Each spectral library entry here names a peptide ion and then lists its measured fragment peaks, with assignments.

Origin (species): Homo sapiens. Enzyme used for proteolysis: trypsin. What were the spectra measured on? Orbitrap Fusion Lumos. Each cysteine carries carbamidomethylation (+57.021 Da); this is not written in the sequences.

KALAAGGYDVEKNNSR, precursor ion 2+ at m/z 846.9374
(111.164 6)
(129.102 18)
(129.120 8)
(155.118 18)
(185.128 12) int. AL
(220.653 8)
(256.166 10) int. ALA
(271.178 15)
(313.226 14) b3
(329.341 10)
(342.114 9)
(356.174 10)
(356.265 13) a4
(384.264 27) b4
(427.308 11) a5
(455.300 31) b5
(490.245 14) y4
(613.875 12)
(747.374 46) y6
(782.887 24) y15²⁺
(783.398 17)
(816.429 12)
(837.945 15) parent-H2O²⁺
(838.433 28) parent-NH3²⁺
(961.470 25) y8
(1124.543 16) y9
(1181.563 25) y10
(1238.586 100) y11
(1240.607 15)
(1309.619 90) y12
(1363.654 12) y13-NH3
(1380.656 41) y13
(1539.433 13)
Estimated confidence: 99%

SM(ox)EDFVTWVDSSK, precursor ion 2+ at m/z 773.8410
(120.081 100) immonium F
(136.040 19)
(143.082 15)
(147.114 20) y1
(154.050 54)
(159.093 11) immonium W
(171.077 18) b2-CH4SO
(186.087 14)
(200.039 19)
(217.098 17)
(234.124 14)
(235.075 54) b2
(245.092 25)
(262.119 73)
(288.137 18) int. TW
(300.119 15) b3-CH4SO
(321.177 32) y3
(333.157 14)
(347.193 34)
(392.148 13) int. EDF
(431.158 11)
(436.205 40) y4
(446.259 17)
(479.147 21) b4
(535.274 25) y5
(692.334 13)
(721.356 40) y6
(741.843 14) parent-CH4SO²⁺
(821.375 15)
(822.399 92) y7
(921.470 43) y8
(968.442 20)
(969.438 38)
(977.983 12)
(1068.542 32) y9
(1098.475 16)
(1183.573 40) y10
(1213.525 25)
(1284.554 36)
(1312.606 55) y11
Estimated confidence: 99%